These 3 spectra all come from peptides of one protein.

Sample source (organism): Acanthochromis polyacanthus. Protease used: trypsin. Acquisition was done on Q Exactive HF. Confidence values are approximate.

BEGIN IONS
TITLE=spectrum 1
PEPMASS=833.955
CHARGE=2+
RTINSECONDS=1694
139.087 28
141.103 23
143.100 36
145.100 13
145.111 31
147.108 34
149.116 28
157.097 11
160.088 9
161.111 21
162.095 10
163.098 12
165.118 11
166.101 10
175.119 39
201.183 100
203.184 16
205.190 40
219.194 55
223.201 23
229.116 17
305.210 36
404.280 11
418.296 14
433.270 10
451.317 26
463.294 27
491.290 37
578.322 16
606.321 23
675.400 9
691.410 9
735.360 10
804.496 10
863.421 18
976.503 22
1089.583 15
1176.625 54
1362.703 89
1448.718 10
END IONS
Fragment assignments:
m/z 175.119: y_1
m/z 606.321: y_5
m/z 735.360: y_6
m/z 863.421: y_7
m/z 976.503: y_8
m/z 1089.583: y_9
m/z 1176.625: y_10
m/z 491.290: b_1
m/z 578.322: b_2
m/z 691.410: b_3
m/z 804.496: b_4
m/z 463.294: a_1
m/z 305.210: whole tag
First choice: [+304.2054]-WSLLQEQTTTR
Estimated probability: 99%
Competing matches: none close

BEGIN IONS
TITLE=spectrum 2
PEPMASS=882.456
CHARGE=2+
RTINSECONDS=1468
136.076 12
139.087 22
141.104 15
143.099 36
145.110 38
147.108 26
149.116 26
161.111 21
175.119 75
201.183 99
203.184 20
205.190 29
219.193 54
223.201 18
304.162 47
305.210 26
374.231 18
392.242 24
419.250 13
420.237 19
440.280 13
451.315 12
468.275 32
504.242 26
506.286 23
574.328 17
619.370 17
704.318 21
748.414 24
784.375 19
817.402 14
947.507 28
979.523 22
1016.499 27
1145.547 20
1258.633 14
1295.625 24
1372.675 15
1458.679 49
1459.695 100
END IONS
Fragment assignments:
m/z 175.119: y_1
m/z 304.162: y_2
m/z 504.242: y_4
m/z 704.318: y_6
m/z 817.402: y_7
m/z 1016.499: y_9
m/z 1145.547: y_10
m/z 1258.633: y_11
m/z 1372.675: y_12
m/z 392.242: b_1
m/z 506.286: b_2
m/z 619.370: b_3
m/z 748.414: b_4
m/z 947.507: b_6
m/z 305.210: whole tag
First choice: [+304.2054]-SNLEAQIAEAEER
Estimated probability: 98%
Competing matches: none close

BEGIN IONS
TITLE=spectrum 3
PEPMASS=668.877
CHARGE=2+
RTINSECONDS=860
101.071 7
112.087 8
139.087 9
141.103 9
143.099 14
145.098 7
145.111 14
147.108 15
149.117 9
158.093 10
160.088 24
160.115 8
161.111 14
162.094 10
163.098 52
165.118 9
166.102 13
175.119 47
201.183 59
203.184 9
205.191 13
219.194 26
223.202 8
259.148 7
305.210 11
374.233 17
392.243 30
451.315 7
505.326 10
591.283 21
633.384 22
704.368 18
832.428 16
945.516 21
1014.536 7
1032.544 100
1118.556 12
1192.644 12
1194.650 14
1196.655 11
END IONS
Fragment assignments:
m/z 175.119: y_1
m/z 591.283: y_6
m/z 704.368: y_7
m/z 832.428: y_8
m/z 945.516: y_9
m/z 392.243: b_1
m/z 505.326: b_2
m/z 633.384: b_3
m/z 158.093: y_1-NH3
m/z 101.071: immonium Q
m/z 112.087: immonium R-NH3
m/z 305.210: whole tag
First choice: [+304.2054]-SLQLGSSGQR
Estimated probability: 99%
Competing matches: none close

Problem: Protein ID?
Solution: Keratin 5 (A0A3Q1HRK5).

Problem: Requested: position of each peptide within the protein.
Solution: SLQLGSSGQR (38-47), WSLLQEQTTTR (184-194), SNLEAQIAEAEER (390-402).

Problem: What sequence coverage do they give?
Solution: The covered part amounts to 34 of 553 residues (6%).